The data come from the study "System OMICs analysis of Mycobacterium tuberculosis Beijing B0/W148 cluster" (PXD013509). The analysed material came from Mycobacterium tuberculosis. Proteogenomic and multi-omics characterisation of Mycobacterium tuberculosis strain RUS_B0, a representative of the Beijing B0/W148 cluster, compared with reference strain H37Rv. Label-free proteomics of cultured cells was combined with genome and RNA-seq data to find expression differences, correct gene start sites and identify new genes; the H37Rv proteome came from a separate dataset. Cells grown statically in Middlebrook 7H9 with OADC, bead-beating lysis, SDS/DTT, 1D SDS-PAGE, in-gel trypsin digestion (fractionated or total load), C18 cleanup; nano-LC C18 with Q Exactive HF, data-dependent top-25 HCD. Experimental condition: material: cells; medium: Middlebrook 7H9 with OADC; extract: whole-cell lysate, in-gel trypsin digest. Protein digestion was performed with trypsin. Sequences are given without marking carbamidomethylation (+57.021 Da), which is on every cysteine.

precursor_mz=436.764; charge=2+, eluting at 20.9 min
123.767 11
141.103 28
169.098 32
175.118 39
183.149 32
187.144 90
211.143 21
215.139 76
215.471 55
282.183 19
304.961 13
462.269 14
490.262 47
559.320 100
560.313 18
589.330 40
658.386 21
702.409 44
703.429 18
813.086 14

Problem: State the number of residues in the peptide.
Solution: 8 residues in total.

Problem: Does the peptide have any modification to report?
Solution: No, there is none to report.

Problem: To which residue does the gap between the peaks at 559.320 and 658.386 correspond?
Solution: Subtraction gives 99.066, which matches the residue mass of valine (V) (99.068).

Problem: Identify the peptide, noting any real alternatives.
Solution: TLVPVSTR
Probability correct: 0.99

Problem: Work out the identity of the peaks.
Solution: 175.118 = y1; 187.144 = a2; 215.139 = b2; 462.269 = y4; 559.320 = y5; 658.386 = y6

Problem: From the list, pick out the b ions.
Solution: b2.

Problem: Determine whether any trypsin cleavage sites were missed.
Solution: Missed cleavages: none.

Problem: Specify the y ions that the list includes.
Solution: y1, y4, y5 and y6.

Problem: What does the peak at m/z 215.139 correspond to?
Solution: The identity of the m/z 215.139 peak is b2: the first 2 residues (TL), charge 1+.